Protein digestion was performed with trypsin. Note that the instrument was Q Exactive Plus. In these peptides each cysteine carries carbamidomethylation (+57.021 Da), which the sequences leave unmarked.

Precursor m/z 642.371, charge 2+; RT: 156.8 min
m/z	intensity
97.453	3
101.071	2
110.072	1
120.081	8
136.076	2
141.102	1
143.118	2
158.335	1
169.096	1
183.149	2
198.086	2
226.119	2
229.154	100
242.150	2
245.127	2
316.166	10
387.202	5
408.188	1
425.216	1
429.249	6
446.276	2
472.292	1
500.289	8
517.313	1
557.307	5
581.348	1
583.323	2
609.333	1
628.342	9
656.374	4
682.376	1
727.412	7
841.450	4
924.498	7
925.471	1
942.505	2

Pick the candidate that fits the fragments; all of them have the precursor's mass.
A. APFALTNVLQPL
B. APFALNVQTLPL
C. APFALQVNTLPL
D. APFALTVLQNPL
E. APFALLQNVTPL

The answer is C, APFALQVNTLPL. Tally of matched b and y ions: 5 for A, 7 for B, 9 for C, 5 for D and 5 for E.

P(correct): 99%
Interpreted peaks:
y2	229.15
b3	316.17
b6	628.34
imm. F	120.08
b5	500.29
b9-H2O	924.50
b7	727.41
int. PFAL	429.25
int. PFALQ	557.31
b4	387.20
int. PFALQV	656.37
b8	841.45
int. LQ	242.15
b9	942.51
int. PF	245.13
imm. Q	101.07
b9-NH3	925.47
a5	472.29
a2	141.10
b2	169.10